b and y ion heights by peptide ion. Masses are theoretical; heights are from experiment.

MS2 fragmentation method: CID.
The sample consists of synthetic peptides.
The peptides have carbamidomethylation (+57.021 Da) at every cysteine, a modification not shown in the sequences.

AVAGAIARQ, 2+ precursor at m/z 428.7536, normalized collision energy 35
686.394:100 "y7",710.431:65 "b8",374.215:64 "y3",487.299:62 "y4",343.701:52 "y7^2",
615.357:44 "y6",483.293:42 "b6",370.208:36 "b5",171.113:33 "b2",303.178:21 "y2",
147.076:17 "y1",558.336:16 "y5",242.150:15 "b3",554.330:15 "b7",299.171:8 "b4",
355.719:8 "b8^2",393.235:2 "y8^2",279.672:1 "y5^2"

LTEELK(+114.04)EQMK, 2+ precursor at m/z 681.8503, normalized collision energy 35
777.392:100 "y5",535.254:92 "y4",625.308:75 "y9^2",890.476:55 "y6",574.784:47 "y8^2",
1019.519:47 "y7",828.446:45 "b6",1216.588:33 "b9",1148.562:29 "y8",473.224:25 "b4",
957.489:23 "b7",406.212:20 "y3",1085.547:19 "b8",586.308:18 "b5",389.200:14 "y5^2",
278.153:12 "y2",445.742:9 "y6^2",215.139:7 "b2",344.182:5 "b3",543.277:5 "b8^2",
510.263:3 "y7^2",1249.609:3 "y9",608.798:2 "b9^2"

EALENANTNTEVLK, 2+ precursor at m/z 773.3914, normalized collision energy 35
918.489:100 "y8",1103.569:91 "y10",989.526:53 "y9",804.446:42 "y7",673.352:38 "y12^2",
1232.612:29 "y11",703.398:28 "y6",589.356:17 "y5",359.265:16 "y3",628.294:16 "b6",
1286.586:16 "b12",488.308:15 "y4",742.337:15 "b7",260.197:14 "y2",443.214:11 "b4",
1399.670:11 "b13",616.810:9 "y11^2",557.257:6 "b5",1058.475:6 "b10",314.171:5 "b3",
843.384:5 "b8",1187.517:5 "b11",495.267:3 "y9^2",552.288:3 "y10^2",708.870:3 "y13^2",
957.427:2 "b9",1345.696:2 "y12"

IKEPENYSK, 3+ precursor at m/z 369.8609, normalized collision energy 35
497.746:100 "y8^2",511.251:18 "y4",299.166:13 "b5^2",397.208:12 "y3",234.145:6 "y2",
356.187:4 "b6^2",242.186:3 "b2",597.324:3 "b5",256.129:2 "y4^2",433.698:2 "y7^2",
481.235:2 "b8^2",737.346:2 "y6",147.113:1 "y1",199.108:1 "y3^2",437.719:1 "b7^2"

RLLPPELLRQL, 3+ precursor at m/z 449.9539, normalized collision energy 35
410.258:100 "b7^2",529.346:97 "y4",608.880:89 "b10^2",466.800:78 "b8^2",416.262:65 "y3",
706.425:65 "b6",321.719:58 "y5^2",383.277:58 "b3",642.430:46 "y5",353.716:42 "b6^2",
434.766:31 "y7^2",240.668:30 "b4^2",289.195:29 "b5^2",544.851:18 "b9^2",483.293:17 "y8^2",
480.329:16 "b4",819.509:16 "b7",265.176:10 "y4^2",771.472:9 "y6",260.160:6 "y2",
270.192:4 "b2",132.102:3 "y1",386.240:2 "y6^2",868.525:2 "y7"

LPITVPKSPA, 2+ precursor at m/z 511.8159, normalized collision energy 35
499.287:100 "y5",455.274:85 "y9^2",699.404:49 "y7",524.344:28 "b5",812.488:27 "y8",
598.356:24 "y6",211.144:20 "b2",187.108:17 "y2",836.524:16 "b8",324.228:14 "b3",
406.747:14 "y8^2",749.492:14 "b7",274.140:11 "y3",425.276:9 "b4",467.292:8 "b9^2",
402.235:3 "y4",909.540:3 "y9"

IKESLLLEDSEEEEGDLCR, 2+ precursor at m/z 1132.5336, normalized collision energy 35
1223.484:100 "y10",1580.638:97 "y13",1338.511:85 "y11",1467.554:85 "y12",1041.583:79 "b9",
878.367:55 "y7",797.513:48 "b7",1007.410:48 "y8",1693.722:45 "y14",448.234:42 "y3",
620.282:39 "y5",684.429:39 "b6",926.556:39 "b8",749.325:36 "y6",1644.785:27 "b14",
1816.833:21 "b16",1257.657:18 "b11",571.345:15 "b5",1045.478:15 "b18^2",1075.992:15 "y18^2",
1386.700:15 "b12",1011.944:12 "y17^2",1515.742:12 "b13",1893.838:12 "y16",458.261:9 "b4",
563.261:9 "y4",908.920:9 "b16^2",371.229:6 "b3",822.896:6 "b14^2",1806.806:6 "y15",
335.150:3 "y2",629.332:3 "b11^2",669.759:3 "y11^2",734.281:3 "y12^2",758.375:3 "b13^2",
790.823:3 "y13^2"

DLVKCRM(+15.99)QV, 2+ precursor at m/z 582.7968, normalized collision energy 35
525.283:100 "y8^2",524.257:80 "b8^2",468.741:22 "y7^2",549.281:20 "y4",709.312:12 "y5",
229.118:8 "b2",837.407:8 "y6",386.710:7 "b6^2",919.449:7 "b7",355.160:5 "y5^2",
419.207:5 "y6^2",460.228:5 "b7^2",246.145:4 "y2",228.644:3 "b4^2",328.187:3 "b3",
616.312:3 "b5",772.413:3 "b6",1047.507:3 "b8",275.144:1 "y4^2",393.180:1 "y3",
456.282:1 "b4",936.475:1 "y7"

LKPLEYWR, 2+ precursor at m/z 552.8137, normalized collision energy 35
863.441:100 "y6",242.186:17 "b2",432.224:17 "y6^2",496.272:3 "y7^2",524.262:3 "y3",
653.304:2 "y4"

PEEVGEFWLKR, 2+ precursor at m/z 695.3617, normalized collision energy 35
935.510:100 "y7",1034.578:48 "y8",582.314:43 "y9^2",749.446:40 "y5",356.145:39 "b3",
1163.621:39 "y9",602.377:22 "y4",455.214:21 "b4",646.835:20 "y10^2",878.488:19 "y6",
227.103:17 "b2",641.278:12 "b6",416.298:11 "y3",1215.604:10 "b10",1087.510:8 "b9",
788.346:7 "b7",974.425:6 "b8",1292.663:6 "y10",303.214:5 "y2",468.259:3 "y7^2",
512.235:3 "b5",517.793:3 "y8^2"

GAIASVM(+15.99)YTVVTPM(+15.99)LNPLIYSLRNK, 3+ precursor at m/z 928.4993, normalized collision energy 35
1143.105:100 "y19^2",887.998:94 "y15^2",838.464:82 "y14^2",1236.156:76 "y21^2",787.940:67 "y13^2",
988.056:54 "y17^2",1069.588:47 "y18^2",1192.639:35 "y20^2",1271.674:35 "y22^2",910.434:17 "b9",
780.436:12 "y6",1108.571:11 "b11",893.520:9 "y7",809.386:7 "b8",1009.502:7 "b10",
1209.618:7 "b12",609.354:6 "y10^2",1103.657:6 "y9",552.332:4 "y9^2",617.373:4 "y5",
400.219:3 "b5",646.323:3 "b7",937.532:3 "y16^2",1262.171:3 "b23^2",1328.216:3 "y23^2",
313.187:2 "b4",499.287:2 "b6",739.413:2 "y12^2",1217.700:2 "y10",665.896:1 "y11^2",
1006.604:1 "y8",1330.784:1 "y11",1574.872:1 "y13"

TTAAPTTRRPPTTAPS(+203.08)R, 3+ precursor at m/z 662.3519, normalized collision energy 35
905.968:100 "b16^2",891.977:72 "y15^2",1029.521:44 "y8",478.767:36 "b9^2",800.426:30 "b8",
633.320:28 "y4",644.325:28 "b7",593.315:20 "y9^2",820.939:18 "y13^2",465.230:13 "y2",
712.386:13 "b14^2",515.264:10 "y8^2",956.527:10 "b9",274.140:7 "b3",345.177:5 "b4",
527.294:5 "b10^2",543.277:5 "b6",562.283:5 "y3",772.413:5 "y12^2",835.416:5 "y6",
856.458:5 "y14^2",317.164:3 "y4^2",721.889:3 "y11^2",760.913:3 "b15^2",203.103:2 "b2",
281.645:2 "y3^2",626.344:2 "b12^2"